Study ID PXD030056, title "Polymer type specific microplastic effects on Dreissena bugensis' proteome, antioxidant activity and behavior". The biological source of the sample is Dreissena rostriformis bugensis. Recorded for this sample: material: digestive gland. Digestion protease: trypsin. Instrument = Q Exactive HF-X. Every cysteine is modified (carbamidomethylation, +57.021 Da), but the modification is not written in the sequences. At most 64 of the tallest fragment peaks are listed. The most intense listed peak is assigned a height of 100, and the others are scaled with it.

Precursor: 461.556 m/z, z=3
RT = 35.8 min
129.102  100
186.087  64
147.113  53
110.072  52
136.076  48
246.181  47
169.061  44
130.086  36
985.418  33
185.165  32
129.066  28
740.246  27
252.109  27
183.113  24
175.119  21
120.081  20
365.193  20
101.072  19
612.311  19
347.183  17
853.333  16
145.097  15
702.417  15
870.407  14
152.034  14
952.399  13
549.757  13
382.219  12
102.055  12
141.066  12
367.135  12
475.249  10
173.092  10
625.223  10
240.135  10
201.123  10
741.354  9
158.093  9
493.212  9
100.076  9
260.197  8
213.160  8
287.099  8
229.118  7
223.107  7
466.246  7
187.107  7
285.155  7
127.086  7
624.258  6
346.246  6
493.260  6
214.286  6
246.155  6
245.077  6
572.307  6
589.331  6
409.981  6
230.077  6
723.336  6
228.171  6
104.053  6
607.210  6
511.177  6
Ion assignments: 147.113 [y1+]; 246.181 [y2+]; 475.249 [y4+]; 612.311 [y5+]; 741.354 [y6+]; 985.418 [y8+]; 493.212 [y8++]; 549.757 [y9++]; 186.087 [b2+]; 285.155 [b3+]; 129.102 [y1-H2O+]; 130.086 [y1-NH3+]; 228.171 [y2-H2O+]; 723.336 [y6-H2O+]; 169.061 [b2-NH3+]; 158.093 [a2+]; 367.135 [HND internal]; 511.177 [DEEH internal]; 101.072 [imm(Q)]; 102.055 [imm(E)]; 110.072 [imm(H)]
Proposed sequence: GQVLDEEHNDVK (confidence 99%)
Elemental formula: C57H91N17O23; Theoretical neutral mass: 1381.6474 Da; Explained intensity: 50%; Bond coverage: 8 of 11; Protein match: Flavin-containing monooxygenase (DPMN_135764, A0A9D4JEZ0); Residues: 347-358; Observed mass: 1381.646 Da